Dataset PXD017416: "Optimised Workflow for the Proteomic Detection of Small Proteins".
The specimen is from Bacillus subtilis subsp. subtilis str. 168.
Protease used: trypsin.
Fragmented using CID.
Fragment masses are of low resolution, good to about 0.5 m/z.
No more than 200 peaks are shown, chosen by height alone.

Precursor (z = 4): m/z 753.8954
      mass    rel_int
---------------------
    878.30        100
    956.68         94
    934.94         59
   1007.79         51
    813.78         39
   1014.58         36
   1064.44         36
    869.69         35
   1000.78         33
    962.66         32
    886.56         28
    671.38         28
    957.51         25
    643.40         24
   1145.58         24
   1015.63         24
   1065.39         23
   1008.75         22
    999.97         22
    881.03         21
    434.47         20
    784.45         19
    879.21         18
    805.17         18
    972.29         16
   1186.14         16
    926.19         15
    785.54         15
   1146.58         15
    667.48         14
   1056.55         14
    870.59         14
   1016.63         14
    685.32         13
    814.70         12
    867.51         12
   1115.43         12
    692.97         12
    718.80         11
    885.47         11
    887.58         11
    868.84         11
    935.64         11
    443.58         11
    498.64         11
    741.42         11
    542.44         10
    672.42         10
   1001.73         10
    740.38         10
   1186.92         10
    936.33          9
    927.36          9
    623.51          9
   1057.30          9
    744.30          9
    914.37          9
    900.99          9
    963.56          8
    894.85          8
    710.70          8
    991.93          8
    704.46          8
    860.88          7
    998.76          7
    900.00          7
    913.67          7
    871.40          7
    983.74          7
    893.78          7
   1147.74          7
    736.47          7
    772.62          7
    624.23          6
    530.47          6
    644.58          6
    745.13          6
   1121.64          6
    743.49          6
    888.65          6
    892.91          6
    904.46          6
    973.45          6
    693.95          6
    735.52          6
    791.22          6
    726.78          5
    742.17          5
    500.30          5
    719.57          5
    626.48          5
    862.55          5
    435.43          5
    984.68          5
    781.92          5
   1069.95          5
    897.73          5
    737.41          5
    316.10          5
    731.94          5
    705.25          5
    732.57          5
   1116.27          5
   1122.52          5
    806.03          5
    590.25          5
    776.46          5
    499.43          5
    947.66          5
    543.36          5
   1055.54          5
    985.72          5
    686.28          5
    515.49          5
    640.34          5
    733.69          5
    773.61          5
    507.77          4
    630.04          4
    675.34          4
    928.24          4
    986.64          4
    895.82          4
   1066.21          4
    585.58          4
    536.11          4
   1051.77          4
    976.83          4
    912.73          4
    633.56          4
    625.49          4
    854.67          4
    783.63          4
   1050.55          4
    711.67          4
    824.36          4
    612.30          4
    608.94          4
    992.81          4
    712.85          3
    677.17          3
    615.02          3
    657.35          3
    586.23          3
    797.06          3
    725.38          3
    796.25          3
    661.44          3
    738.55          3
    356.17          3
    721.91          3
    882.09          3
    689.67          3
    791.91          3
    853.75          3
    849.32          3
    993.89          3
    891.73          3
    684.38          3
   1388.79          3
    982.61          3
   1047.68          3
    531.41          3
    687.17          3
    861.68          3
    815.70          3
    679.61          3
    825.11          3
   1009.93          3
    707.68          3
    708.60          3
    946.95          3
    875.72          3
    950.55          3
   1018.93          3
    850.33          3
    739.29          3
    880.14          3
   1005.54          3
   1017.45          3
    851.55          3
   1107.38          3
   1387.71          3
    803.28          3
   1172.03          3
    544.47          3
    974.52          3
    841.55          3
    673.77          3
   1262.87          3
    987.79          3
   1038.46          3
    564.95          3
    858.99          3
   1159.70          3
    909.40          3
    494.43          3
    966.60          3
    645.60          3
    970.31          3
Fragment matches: 530.47 y4, 772.62 y6, 886.56 y7, 692.97 y12^2+, 813.78 y14^2+, 878.30 y15^2+, 934.94 y16^2+, 1115.43 y19^2+, 671.38 b5, 784.45 b6, 885.47 b7, 1014.58 b8, 1145.58 b9, 1387.71 b11, 972.29 b16^2+, 1007.79 b17^2+, 867.51 b7-H2O, 643.40 y5 or a5, 1064.44 b18^2+ or y18^2+, 672.42 b5 M+1, 887.58 y7 M+1, 1015.63 b8 M+1, 1146.58 b9 M+1
ID: [Formyl]-MRPEEITEMIEQLRTGAINELRVQK 0.80
Precursor neutral mass: 3011.552 Da